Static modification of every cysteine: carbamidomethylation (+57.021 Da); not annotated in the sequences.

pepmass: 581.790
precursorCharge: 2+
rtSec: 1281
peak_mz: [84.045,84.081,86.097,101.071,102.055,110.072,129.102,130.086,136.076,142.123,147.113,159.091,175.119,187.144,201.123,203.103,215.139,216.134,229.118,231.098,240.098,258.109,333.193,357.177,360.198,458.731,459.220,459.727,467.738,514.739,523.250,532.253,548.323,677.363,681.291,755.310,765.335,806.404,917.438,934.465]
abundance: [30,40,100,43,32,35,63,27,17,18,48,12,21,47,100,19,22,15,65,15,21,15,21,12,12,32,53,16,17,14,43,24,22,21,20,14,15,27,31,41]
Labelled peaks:
* 147.113 = y1
* 333.193 = y2
* 548.323 = y4
* 677.363 = y5
* 806.404 = y6
* 934.465 = y7
* 467.738 = y7++
* 532.253 = y8++
* 229.118 = b2
* 357.177 = b3
* 129.102 = y1-H2O
* 130.086 = y1-NH3
* 917.438 = y7-NH3
* 458.731 = y7-H2O++
* 459.220 = y7-NH3++
* 523.250 = y8-H2O++
* 201.123 = a2
* 216.134 = int SK
* 240.098 = int EQ-H2O
* 258.109 = int EQ
* 84.045 = immonium E-H2O
* 84.081 = immonium K-NH3
* 101.071 = immonium Q
* 102.055 = immonium E
* 159.091 = immonium W
Call: VEQEESKWK, 0.99
Modified residues: none | Elemental formula: C51H79N13O18 | Explained intensity: 69% | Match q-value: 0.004 | Precursor neutral mass: 1161.565 Da | Stretches of unproven order: S6-K7

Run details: The sample was obtained from Mus musculus. The sample: strain: B16F10; material: cells; genotype: stable expression of TurboID-MFN2; extract: streptavidin pull-down of biotinylated proteins. For digestion, trypsin was used. MS/MS on Q Exactive, fragmentation by HCD.